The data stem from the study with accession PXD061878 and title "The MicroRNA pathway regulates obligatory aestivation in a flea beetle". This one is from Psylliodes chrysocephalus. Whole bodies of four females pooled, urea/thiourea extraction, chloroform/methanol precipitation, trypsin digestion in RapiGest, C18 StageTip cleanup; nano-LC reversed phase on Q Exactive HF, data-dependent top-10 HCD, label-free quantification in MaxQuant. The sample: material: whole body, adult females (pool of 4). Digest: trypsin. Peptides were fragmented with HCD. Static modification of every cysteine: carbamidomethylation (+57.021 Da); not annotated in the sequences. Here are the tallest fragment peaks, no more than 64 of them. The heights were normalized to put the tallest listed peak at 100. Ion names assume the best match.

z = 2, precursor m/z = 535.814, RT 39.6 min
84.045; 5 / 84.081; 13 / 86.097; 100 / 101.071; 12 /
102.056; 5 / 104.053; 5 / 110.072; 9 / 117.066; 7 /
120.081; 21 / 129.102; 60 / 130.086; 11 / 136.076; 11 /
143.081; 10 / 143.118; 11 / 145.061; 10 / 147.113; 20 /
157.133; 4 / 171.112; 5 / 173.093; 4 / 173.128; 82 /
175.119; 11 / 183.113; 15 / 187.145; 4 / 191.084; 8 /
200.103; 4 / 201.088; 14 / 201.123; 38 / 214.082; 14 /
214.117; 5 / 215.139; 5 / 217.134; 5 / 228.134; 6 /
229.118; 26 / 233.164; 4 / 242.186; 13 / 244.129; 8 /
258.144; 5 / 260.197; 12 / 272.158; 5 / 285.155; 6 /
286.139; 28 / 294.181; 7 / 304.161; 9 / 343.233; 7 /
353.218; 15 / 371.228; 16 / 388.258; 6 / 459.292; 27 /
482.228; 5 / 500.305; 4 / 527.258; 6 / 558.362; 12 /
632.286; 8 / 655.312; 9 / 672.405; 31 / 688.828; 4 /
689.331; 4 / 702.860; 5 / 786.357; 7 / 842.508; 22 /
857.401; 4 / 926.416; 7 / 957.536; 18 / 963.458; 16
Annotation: 84.045 [immonium Q-NH3], 84.081 [immonium K-NH3], 86.097 [immonium L/I], 101.071 [immonium Q], 129.102 [y1-H2O], 130.086 [y1-NH3], 143.118 [internal GL-CO], 147.113 [y1], 171.112 [internal GL], 200.103 [internal AQ], 201.123 [a2], 214.117 [internal NV], 228.134 [internal LN], 229.118 [b2], 242.186 [y2-H2O], 258.144 [a3], 260.197 [y2], 285.155 [internal GLN], 286.139 [b3], 371.228 [y3-NH3], 388.258 [y3], 459.292 [y4], 558.362 [y5], 672.405 [y6], 842.508 [y8], 957.536 [y9]
Best match: LDGLNVAQLK
Reliability: 99%
PTMs: none | Elemental formula: C47H83N13O15 | Theoretical neutral mass: 1069.6132 Da | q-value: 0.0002 | Protein match: Heat shock protein 83 (PSYICH_LOCUS3744, A0A9P0CMD7) | Taxon: Psylliodes chrysocephalus | Neutral mass: 1069.613 Da